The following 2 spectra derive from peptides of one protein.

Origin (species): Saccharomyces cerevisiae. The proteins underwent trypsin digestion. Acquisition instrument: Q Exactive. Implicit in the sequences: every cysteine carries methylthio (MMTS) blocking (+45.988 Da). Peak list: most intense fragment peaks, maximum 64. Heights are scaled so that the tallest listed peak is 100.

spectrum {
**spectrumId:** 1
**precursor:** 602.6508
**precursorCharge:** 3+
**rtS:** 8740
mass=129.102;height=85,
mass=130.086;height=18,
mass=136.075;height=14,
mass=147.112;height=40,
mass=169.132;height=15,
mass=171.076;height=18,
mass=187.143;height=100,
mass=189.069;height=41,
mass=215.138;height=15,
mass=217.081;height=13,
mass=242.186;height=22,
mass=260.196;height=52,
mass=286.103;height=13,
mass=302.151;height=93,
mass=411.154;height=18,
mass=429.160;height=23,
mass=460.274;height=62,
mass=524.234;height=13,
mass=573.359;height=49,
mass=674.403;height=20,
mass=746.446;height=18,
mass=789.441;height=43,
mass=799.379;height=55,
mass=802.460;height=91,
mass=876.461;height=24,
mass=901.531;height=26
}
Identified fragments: y1 +K at 147.11 | y2 +L at 260.20 | y4 +AE at 460.27 | y5 +I at 573.36 | y6 +T at 674.40 | y8 +SD at 876.46 | b2 +ES at 217.08 | y1-H2O at 129.10 | y1-NH3 at 130.09 | y2-H2O at 242.19 | b4-H2O at 429.16 | b7-H2O at 799.38 | internal-TL-CO at 187.14 | internal-TL at 215.14
Peptide candidates:
* ESETLKELSDTIAELK - 99%

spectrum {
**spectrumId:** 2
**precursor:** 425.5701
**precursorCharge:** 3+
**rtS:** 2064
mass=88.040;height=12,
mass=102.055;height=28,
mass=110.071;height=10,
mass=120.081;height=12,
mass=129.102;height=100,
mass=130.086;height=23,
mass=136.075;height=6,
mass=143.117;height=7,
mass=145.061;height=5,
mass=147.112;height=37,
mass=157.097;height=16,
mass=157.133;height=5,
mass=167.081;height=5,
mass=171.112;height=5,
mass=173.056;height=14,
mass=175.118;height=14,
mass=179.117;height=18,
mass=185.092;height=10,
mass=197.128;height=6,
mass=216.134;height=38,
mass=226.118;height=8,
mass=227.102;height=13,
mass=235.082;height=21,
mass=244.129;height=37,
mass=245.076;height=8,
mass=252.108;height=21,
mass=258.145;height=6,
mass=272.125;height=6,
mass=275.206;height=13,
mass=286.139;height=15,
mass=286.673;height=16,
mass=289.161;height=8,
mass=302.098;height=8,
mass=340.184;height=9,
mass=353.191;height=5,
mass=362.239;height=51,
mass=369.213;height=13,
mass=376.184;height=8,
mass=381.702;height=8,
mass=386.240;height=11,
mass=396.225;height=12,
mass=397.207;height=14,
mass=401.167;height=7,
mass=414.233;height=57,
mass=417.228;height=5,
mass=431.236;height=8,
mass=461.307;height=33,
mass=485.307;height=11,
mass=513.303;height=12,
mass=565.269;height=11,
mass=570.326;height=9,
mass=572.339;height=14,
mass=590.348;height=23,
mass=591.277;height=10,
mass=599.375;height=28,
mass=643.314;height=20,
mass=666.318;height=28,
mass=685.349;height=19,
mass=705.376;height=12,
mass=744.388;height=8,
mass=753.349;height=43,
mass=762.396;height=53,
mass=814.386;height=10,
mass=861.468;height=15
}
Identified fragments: y1 +K at 147.11 | y2 +K at 275.21 | y3 +S at 362.24 | y4 +V at 461.31 | y5 +E at 590.35 | y6 +D at 705.38 | y6^2 at 353.19 | y7 +G at 762.40 | y7^2 at 381.70 | y8 +V at 861.47 | y8^2 at 431.24 | b2 +KD at 244.13 | b4 +GI at 414.23 | b5 +V at 513.30 | b6 +G at 570.33 | b7 +D at 685.35 | b8 +E at 814.39 | y1-H2O at 129.10 | y1-NH3 at 130.09 | y5-H2O at 572.34 | y5-H2O^2 at 286.67 | y7-H2O at 744.39 | b2-H2O at 226.12 | b2-NH3 at 227.10 | b4-H2O at 396.23 | b4-NH3 at 397.21 | a2 at 216.13 | a4 at 386.24 | a5 at 485.31 | internal-GI-CO at 143.12 | internal-DG-CO at 145.06 | internal-VG at 157.10 | internal-GI at 171.11 | internal-DG at 173.06 | internal-DE at 245.08 | internal-VGD at 272.13 | internal-DGI at 286.14 | internal-GDE at 302.10 | internal-VGDE at 401.17 | imm(D) at 88.04 | imm(E) at 102.06
Peptide candidates:
* KDGIVGDEVSKK - 99%

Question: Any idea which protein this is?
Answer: Peroxisomal membrane protein PEX14 (PEX14, P53112).

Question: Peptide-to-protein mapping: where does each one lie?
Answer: KDGIVGDEVSKK (56-67), ESETLKELSDTIAELK (163-178).

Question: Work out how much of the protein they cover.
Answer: 28 of 341 residues; coverage 8%.